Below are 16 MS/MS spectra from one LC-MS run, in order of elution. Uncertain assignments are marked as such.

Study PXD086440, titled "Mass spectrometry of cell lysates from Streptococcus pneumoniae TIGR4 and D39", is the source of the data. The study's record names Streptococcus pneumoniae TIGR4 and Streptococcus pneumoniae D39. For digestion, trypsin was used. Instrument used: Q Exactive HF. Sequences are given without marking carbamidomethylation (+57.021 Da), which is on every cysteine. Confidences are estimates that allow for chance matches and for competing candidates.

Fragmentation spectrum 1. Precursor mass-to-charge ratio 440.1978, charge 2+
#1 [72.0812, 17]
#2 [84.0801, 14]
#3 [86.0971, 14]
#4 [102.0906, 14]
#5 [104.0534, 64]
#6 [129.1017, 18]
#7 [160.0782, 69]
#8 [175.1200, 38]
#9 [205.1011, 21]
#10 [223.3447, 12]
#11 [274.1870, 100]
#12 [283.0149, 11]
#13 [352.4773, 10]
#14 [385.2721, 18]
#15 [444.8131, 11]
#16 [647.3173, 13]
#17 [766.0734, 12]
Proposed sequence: MTEEDVR
Probability: 80%
Fragment annotation: {"175.1200": "y1", "274.1870": "y2", "205.1011": "a2", "72.0812": "imm V", "104.0534": "imm M"}

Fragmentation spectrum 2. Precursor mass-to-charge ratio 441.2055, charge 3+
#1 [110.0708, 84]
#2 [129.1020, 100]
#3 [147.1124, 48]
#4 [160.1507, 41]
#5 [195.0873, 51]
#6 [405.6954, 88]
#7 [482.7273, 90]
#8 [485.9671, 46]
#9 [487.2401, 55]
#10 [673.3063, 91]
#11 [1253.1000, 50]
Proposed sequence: EDLPGHGEGPGEK
Probability: 90%
Fragment annotation: {"147.1124": "y1", "673.3063": "y7", "405.6954": "y8++", "482.7273": "y10++", "129.1020": "y1-H2O", "195.0873": "int. GH", "110.0708": "imm H"}

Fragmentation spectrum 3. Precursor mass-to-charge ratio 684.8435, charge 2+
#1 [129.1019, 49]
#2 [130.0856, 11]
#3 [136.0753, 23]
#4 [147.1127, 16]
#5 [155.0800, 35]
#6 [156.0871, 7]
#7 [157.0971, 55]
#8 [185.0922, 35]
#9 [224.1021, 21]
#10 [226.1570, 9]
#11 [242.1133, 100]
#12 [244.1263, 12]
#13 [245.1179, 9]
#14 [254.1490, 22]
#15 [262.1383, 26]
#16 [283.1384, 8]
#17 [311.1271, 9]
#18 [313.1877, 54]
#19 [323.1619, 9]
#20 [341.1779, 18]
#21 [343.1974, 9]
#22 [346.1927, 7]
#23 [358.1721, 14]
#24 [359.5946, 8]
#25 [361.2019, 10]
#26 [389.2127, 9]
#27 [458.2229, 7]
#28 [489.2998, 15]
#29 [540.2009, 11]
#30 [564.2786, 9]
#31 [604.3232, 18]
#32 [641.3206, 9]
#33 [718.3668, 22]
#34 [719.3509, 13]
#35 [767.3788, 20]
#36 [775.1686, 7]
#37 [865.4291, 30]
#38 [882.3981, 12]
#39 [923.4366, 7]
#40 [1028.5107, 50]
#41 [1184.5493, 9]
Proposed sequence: SPGVYFNDKVDK
Probability: 99%
Fragment annotation: {"147.1127": "y1", "262.1383": "y2", "361.2019": "y3", "489.2998": "y4", "604.3232": "y5", "718.3668": "y6", "865.4291": "y7", "1028.5107": "y8", "564.2786": "y9++", "641.3206": "y11++", "185.0922": "b2", "242.1133": "b3", "341.1779": "b4", "129.1019": "y1-H2O", "130.0856": "y1-NH3", "244.1263": "y2-H2O", "245.1179": "y2-NH3", "343.1974": "y3-H2O", "224.1021": "b3-H2O", "157.0971": "a2", "155.0800": "int. PG", "254.1490": "int. PGV", "358.1721": "int. NDK", "458.2229": "int. DKVD", "540.2009": "int. YFND", "136.0753": "imm Y"}

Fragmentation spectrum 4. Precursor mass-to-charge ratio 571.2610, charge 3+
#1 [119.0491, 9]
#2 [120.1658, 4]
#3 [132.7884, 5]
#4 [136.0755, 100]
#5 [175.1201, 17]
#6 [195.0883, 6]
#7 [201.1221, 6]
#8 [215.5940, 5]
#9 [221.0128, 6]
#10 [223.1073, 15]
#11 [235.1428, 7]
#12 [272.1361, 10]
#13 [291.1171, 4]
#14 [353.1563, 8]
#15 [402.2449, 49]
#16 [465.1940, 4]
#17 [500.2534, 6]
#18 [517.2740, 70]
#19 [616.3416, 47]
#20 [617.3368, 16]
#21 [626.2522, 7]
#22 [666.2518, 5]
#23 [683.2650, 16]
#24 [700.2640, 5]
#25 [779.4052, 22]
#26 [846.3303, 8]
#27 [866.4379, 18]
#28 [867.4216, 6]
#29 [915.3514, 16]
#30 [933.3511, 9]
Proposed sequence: NTHGTDGYSYVDLNR
Probability: 99%
Fragment annotation: {"175.1201": "y1", "402.2449": "y3", "517.2740": "y4", "616.3416": "y5", "779.4052": "y6", "866.4379": "y7", "353.1563": "b3", "626.2522": "b6", "683.2650": "b7", "846.3303": "b8", "272.1361": "y2-NH3", "500.2534": "y4-NH3", "666.2518": "b7-NH3", "915.3514": "b9-H2O", "195.0883": "int. HG", "465.1940": "int. SYVD", "136.0755": "imm Y"}

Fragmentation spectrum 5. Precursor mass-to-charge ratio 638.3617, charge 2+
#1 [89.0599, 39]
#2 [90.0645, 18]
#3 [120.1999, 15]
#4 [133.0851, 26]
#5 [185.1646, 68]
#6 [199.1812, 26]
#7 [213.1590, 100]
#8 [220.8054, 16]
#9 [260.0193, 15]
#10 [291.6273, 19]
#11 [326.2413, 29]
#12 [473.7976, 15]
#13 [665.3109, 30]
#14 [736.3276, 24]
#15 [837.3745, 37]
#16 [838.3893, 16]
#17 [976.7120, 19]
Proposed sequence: IVILTATSGDTGK
Probability: 90%
Fragment annotation: {"665.3109": "y7", "213.1590": "b2", "326.2413": "b3", "185.1646": "a2"}

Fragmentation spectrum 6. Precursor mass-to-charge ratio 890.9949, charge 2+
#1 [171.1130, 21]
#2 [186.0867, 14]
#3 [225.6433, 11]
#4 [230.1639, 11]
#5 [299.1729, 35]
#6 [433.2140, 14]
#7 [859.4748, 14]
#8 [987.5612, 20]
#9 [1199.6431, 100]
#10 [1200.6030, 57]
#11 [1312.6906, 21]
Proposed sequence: AVIGQLPDKVIVDEER
Probability: 90%
Fragment annotation: {"987.5612": "y8", "1199.6431": "y10", "1312.6906": "y11", "171.1130": "b2", "186.0867": "int. GQ", "299.1729": "int. IGQ"}

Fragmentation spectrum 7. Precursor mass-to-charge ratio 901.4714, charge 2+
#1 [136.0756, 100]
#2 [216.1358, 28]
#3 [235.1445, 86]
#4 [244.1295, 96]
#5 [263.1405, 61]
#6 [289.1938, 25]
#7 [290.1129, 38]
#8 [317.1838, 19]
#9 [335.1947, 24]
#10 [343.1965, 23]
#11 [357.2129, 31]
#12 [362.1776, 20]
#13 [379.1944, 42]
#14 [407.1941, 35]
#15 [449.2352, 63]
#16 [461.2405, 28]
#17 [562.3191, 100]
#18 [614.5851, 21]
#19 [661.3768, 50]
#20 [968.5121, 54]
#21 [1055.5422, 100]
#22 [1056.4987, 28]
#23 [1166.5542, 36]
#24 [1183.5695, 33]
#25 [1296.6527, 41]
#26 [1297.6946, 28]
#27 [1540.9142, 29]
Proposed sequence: VYSGVLQSGSYVLNTSK
Probability: 99%
Fragment annotation: {"335.1947": "y3", "449.2352": "y4", "562.3191": "y5", "968.5121": "y9", "1055.5422": "y10", "263.1405": "b2", "407.1941": "b4", "216.1358": "y2-H2O", "317.1838": "y3-H2O", "235.1445": "a2", "244.1295": "int. SGV", "357.2129": "int. SGVL", "136.0756": "imm Y"}

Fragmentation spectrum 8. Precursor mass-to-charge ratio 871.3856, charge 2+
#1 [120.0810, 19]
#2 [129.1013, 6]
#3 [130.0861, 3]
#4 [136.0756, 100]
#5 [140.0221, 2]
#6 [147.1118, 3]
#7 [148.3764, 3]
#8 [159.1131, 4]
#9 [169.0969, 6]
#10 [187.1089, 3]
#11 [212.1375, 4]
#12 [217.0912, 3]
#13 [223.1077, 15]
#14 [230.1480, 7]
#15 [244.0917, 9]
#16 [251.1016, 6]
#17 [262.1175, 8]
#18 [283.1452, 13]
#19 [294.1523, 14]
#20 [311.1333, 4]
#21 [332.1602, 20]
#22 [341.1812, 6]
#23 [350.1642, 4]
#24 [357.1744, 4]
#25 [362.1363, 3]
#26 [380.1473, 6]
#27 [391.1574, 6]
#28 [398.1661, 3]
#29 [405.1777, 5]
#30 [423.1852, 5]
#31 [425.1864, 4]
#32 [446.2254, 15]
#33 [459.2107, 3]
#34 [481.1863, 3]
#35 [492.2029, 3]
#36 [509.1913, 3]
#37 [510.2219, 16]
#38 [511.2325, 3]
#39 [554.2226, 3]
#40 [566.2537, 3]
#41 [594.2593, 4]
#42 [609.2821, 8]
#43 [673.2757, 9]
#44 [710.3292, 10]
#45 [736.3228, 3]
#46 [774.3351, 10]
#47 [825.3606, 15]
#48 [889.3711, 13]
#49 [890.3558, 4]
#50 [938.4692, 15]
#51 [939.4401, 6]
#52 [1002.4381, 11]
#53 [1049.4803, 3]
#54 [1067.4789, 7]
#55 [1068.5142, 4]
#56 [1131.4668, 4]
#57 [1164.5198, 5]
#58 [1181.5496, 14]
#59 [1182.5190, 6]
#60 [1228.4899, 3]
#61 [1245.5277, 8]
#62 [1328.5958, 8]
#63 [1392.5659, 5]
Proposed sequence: VSYFNELDTYSEM(+15.99)K
Probability: 99%
Fragment annotation: {"147.1118": "y1", "294.1523": "y2", "423.1852": "y3", "510.2219": "y4", "673.2757": "y5", "774.3351": "y6", "889.3711": "y7", "1002.4381": "y8", "1131.4668": "y9", "566.2537": "y9++", "1245.5277": "y10", "187.1089": "b2", "350.1642": "b3", "129.1013": "y1-H2O", "130.0861": "y1-NH3", "230.1480": "y2-CH4SO", "405.1777": "y3-H2O", "446.2254": "y4-CH4SO", "492.2029": "y4-H2O", "609.2821": "y5-CH4SO", "710.3292": "y6-CH4SO", "825.3606": "y7-CH4SO", "1228.4899": "y10-NH3", "1328.5958": "y11-CH4SO", "169.0969": "b2-H2O", "332.1602": "b3-H2O", "594.2593": "b5-NH3", "159.1131": "a2", "223.1077": "int. SY-CO", "244.0917": "int. NE", "251.1016": "int. SY", "262.1175": "int. FN", "357.1744": "int. NEL", "362.1363": "int. DTY-H2O", "380.1473": "int. DTY", "391.1574": "int. FNE", "459.2107": "int. ELDT", "554.2226": "int. YFNE", "120.0810": "imm F", "136.0756": "imm Y"}

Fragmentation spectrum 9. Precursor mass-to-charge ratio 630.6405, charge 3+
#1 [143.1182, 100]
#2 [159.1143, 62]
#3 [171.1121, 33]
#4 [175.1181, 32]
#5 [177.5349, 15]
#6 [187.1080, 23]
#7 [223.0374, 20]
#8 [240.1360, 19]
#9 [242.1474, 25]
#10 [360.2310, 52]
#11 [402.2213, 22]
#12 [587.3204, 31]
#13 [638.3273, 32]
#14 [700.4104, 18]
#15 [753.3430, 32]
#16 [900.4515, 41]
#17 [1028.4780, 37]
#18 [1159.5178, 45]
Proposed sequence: GISVTSSVMQFDYDGKR
Probability: 90%
Fragment annotation: {"175.1181": "y1", "360.2310": "y3", "638.3273": "y5", "753.3430": "y6", "1028.4780": "y8", "1159.5178": "y9", "171.1121": "b2", "240.1360": "b3-H2O", "143.1182": "a2", "187.1080": "int. SV"}

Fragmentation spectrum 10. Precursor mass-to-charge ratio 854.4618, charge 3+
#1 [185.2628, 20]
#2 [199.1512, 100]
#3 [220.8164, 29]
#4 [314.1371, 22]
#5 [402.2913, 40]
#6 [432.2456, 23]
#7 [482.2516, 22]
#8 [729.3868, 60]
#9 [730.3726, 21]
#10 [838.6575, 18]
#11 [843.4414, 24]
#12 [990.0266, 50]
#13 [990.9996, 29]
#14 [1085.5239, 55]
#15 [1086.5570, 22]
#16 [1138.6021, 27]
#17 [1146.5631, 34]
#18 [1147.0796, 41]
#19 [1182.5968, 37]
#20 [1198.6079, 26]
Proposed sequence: VVAPTDPDRVVTIIGNANPDDKVR
Probability: 60%
Fragment annotation: {"729.3868": "y6", "1085.5239": "y10", "1198.6079": "y11", "990.0266": "y18++"}

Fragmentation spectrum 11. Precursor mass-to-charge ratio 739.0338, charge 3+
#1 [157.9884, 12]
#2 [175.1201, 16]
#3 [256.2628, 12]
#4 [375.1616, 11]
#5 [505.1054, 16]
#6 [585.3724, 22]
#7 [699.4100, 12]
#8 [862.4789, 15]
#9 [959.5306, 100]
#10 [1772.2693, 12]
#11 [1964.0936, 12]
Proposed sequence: MNEQVSYLYQPYNPSILR
Probability: 90%
Fragment annotation: {"175.1201": "y1", "585.3724": "y5", "699.4100": "y6", "862.4789": "y7", "959.5306": "y8"}

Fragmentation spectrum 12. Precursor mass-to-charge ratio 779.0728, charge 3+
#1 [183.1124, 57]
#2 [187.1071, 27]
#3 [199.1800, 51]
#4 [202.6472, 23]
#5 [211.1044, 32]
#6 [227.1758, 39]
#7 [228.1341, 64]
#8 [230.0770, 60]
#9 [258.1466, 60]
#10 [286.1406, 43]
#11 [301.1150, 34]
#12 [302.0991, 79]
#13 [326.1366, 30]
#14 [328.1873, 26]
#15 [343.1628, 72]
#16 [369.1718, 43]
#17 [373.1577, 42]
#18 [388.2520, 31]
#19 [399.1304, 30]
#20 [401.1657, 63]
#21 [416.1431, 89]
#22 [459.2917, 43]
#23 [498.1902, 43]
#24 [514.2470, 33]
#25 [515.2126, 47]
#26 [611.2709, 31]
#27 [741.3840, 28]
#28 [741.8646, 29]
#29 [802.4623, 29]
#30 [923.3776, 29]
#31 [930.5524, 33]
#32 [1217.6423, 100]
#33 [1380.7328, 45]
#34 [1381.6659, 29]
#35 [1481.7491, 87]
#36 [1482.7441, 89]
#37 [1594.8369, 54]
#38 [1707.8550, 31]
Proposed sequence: INDADVIITYGDDKTLEALQK
Probability: 45%
Not ruled out: INDADVIITYGDDKTIEALQK - 45%
Fragment annotation (top candidate): {"388.2520": "y3", "459.2917": "y4", "802.4623": "y7", "930.5524": "y8", "1217.6423": "y11", "1481.7491": "y13", "1594.8369": "y14", "228.1341": "b2", "343.1628": "b3", "741.3840": "b7", "258.1466": "y2-NH3", "211.1044": "b2-NH3", "326.1366": "b3-NH3", "611.2709": "b6-NH3", "286.1406": "int. ADV", "301.1150": "int. NDA", "302.0991": "int. DAD", "328.1873": "int. DVI", "401.1657": "int. DADV", "416.1431": "int. NDAD", "1482.7441": "y13 iso1"}

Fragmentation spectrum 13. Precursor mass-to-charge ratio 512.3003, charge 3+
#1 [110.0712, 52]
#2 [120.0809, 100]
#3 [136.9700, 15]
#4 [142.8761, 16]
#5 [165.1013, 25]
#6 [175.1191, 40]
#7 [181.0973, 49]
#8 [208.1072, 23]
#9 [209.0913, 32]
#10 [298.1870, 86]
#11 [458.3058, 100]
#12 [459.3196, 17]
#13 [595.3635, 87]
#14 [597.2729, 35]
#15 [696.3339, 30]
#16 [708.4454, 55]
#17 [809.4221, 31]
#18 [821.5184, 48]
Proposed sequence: QPFQNVLIHGLIR
Probability: 90%
Fragment annotation: {"175.1191": "y1", "458.3058": "y4", "595.3635": "y5", "298.1870": "y5++", "708.4454": "y6", "821.5184": "y7", "208.1072": "b2-H2O", "209.0913": "b2-NH3", "597.2729": "b5-H2O", "696.3339": "b6-H2O", "809.4221": "b7-H2O", "110.0712": "imm H", "120.0809": "imm F"}

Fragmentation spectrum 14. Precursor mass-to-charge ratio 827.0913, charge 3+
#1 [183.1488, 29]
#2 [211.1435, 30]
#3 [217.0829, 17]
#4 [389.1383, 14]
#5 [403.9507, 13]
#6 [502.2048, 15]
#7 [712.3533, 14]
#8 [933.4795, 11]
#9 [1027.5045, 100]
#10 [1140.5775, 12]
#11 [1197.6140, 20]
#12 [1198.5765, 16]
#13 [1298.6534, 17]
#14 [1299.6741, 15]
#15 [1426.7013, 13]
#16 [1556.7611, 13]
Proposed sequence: TDIDGLPIVEQTGLPFASQHQGR
Probability: 90%
Fragment annotation: {"1027.5045": "y9", "1140.5775": "y10", "1197.6140": "y11", "1298.6534": "y12", "1426.7013": "y13", "217.0829": "b2", "502.2048": "b5", "712.3533": "b7", "183.1488": "int. LP-CO", "211.1435": "int. LP"}

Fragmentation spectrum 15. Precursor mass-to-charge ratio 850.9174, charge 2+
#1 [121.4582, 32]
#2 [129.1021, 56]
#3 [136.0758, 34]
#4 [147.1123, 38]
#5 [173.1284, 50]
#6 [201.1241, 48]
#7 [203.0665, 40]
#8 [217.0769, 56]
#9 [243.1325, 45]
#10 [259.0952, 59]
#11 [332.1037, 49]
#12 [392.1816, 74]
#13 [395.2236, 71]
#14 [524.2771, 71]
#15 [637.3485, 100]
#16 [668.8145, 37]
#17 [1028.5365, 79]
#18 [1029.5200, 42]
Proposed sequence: LSDEEVDYIIETFK
Probability: 90%
Fragment annotation: {"147.1123": "y1", "395.2236": "y3", "524.2771": "y4", "637.3485": "y5", "1028.5365": "y8", "201.1241": "b2", "129.1021": "y1-H2O", "173.1284": "a2", "203.0665": "int. SD", "243.1325": "int. IE", "392.1816": "int. DYI", "136.0758": "imm Y"}

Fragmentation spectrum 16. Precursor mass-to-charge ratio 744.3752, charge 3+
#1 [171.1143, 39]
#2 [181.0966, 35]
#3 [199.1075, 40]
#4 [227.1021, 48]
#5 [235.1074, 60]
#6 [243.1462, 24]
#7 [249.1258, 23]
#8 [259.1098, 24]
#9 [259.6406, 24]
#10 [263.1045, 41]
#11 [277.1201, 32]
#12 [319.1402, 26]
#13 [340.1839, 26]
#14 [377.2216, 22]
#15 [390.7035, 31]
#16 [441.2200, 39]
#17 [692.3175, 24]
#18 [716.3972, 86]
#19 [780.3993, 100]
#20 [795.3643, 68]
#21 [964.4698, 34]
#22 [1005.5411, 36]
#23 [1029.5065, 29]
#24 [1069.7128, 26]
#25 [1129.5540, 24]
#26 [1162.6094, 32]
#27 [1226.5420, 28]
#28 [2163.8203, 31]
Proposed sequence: NKFEFEPLPTFTPEIFM(+15.99)K
Probability: 90%
Fragment annotation: {"441.2200": "y3", "780.3993": "y6", "390.7035": "y6++", "1129.5540": "y9", "243.1462": "b2", "795.3643": "b6", "277.1201": "y2-NH3", "377.2216": "y3-CH4SO", "716.3972": "y6-CH4SO"}